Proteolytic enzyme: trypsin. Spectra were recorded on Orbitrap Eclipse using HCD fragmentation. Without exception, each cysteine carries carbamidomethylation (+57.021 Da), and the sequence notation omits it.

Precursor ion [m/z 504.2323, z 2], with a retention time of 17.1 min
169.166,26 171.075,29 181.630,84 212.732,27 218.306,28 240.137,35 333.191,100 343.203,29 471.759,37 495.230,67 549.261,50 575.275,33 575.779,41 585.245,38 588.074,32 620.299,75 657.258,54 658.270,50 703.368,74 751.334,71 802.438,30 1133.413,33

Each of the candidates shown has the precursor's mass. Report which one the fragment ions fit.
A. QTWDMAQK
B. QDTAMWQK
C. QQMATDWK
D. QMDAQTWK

Candidate C. Number of matched b and y ions: 0 for A, 0 for B, 4 for C and 1 for D.

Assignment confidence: very strong, 99%
Peak annotations: {"333.191": "y2 +WK", "549.261": "y4 +TD", "620.299": "y5 +A", "751.334": "y6 +M", "657.258": "b6-H2O", "495.230": "p-H2O^2+"}